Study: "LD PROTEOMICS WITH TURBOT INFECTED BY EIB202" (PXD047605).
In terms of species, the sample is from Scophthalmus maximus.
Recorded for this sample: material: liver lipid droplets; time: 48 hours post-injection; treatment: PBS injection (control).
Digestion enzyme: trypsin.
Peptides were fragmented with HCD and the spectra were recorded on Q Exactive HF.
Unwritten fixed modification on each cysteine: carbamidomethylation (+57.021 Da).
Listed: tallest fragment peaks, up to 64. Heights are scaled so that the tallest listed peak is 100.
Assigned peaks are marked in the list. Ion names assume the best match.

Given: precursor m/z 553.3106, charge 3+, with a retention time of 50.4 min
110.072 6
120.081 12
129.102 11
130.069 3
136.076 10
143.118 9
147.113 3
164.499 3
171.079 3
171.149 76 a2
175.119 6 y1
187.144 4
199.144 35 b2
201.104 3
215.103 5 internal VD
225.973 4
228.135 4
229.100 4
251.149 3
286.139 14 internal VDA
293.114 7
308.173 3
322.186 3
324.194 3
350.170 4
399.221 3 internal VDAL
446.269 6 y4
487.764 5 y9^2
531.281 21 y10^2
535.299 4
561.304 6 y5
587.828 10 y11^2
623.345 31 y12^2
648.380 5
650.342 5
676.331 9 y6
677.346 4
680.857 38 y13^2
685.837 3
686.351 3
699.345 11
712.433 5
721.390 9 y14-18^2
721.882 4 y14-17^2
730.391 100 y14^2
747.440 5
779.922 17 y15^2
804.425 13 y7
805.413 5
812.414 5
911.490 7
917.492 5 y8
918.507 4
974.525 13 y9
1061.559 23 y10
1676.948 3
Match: VVVDALSGLKDDLTGR (very strong)
Elemental formula: C71H124N20O25 | Theoretical neutral mass: 1656.9046 Da | Bonds covered: 13 of 15 | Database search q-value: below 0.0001 | Precursor neutral mass: 1656.910 Da | Order taken from the database: L13-G15